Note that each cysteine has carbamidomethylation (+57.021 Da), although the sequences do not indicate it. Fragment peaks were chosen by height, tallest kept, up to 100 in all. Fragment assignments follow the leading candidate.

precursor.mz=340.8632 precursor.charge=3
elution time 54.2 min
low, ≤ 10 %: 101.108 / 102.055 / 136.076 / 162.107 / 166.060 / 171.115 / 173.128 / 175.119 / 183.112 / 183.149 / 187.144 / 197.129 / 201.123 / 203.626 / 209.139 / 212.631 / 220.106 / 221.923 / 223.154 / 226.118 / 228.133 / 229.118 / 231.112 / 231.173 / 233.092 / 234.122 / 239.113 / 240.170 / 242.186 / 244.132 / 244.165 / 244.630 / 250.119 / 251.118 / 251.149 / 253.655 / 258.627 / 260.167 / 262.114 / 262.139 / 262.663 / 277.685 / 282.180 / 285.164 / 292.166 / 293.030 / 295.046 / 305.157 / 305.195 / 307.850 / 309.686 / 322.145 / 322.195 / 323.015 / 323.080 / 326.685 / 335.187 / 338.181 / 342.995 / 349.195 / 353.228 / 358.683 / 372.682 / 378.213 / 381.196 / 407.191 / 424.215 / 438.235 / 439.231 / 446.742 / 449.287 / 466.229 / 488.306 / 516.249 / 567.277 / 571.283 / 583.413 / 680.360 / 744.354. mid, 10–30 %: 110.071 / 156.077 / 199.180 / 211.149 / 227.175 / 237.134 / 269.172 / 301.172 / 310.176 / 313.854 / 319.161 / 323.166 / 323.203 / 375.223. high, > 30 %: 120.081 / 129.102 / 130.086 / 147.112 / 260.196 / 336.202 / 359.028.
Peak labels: 147.112 is y1 +K; 260.196 is y2 +L; 375.223 is y3 +D; 488.306 is y4 +I; 446.742 is y7++ +KM[Oxidation]E; 129.102 is b2++ +KK; 381.196 is b6++; 130.086 is y1-NH3; 242.186 is y2-H2O; 240.170 is b2-NH3; 516.249 is b4-NH3; 258.627 is b4-NH3++; 744.354 is b6-NH3; 372.682 is b6-NH3++; 101.108 is a1; 335.187 is prec-NH3+++; 102.055 is immonium E
Top candidate: KKM[Oxidation]EIDLK
ID confidence: confident
Alternative assignments: n/a
Modified residues: oxidation on M3; Elemental formula: C44H81N11O14S; Calculated mass: 1019.5685 Da; Mass error: -0.7 ppm; Bonds covered: 6 of 7; Protein match: Myosin-10 (MYH10, P35580); Location: 1620-1627; Observed mass: 1019.568 Da; Residues whose order the peaks leave open: M3-E4

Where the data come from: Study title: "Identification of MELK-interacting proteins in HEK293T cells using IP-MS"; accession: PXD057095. The sample was prepared from Homo sapiens. Proteins were subjected to digestion with trypsin. Instrument: Q Exactive HF (fragmentation by HCD).